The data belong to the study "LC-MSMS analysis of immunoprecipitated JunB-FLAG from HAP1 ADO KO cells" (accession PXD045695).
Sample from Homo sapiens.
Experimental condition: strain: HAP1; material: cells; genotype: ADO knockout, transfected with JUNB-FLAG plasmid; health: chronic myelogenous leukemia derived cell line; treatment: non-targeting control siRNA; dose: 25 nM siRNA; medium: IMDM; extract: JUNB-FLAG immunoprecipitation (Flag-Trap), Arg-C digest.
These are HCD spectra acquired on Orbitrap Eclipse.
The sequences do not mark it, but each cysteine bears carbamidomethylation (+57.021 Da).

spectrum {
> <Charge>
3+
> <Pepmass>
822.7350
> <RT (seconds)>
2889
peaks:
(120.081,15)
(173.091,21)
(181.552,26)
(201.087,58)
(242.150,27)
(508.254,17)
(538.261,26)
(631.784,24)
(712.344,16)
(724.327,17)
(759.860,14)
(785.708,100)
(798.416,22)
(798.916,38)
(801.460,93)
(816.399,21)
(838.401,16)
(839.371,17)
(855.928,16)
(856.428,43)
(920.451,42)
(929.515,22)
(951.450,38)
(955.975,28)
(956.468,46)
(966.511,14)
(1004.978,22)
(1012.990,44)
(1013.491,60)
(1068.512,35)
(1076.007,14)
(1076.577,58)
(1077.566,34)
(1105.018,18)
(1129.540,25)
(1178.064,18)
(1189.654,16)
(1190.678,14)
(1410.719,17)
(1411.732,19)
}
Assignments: 801.46: y7, 929.52: y8, 1076.58: y9, 798.42: y13(2+), 855.93: y14(2+), 920.45: y15(2+), 955.98: y16(2+), 1012.99: y17(2+), 201.09: b2, 1068.51: y18-NH3(2+), 538.26: b5-H2O, 173.09: a2, 242.15: int IQ, 120.08: imm(F), 798.92: y13(2+) 13C, 956.47: y16(2+) 13C, 1013.49: y17(2+) 13C
Hits:
  AEIQNAEDYNEIFQPKNSISR (very high)
Mods: none | Precursor mass error: +0.4 ppm | Bond coverage: 9 of 20 | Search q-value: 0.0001 | Protein: Katanin p80 WD40 repeat-containing subunit B1 (KATNB1, Q9BVA0) | Position in protein: 374-394 | Protein's organism: Homo sapiens | Neutral mass: 2465.183 Da | Order not shown by the fragments: A1-E2, I3-Q4, Y9-I12, P15-R21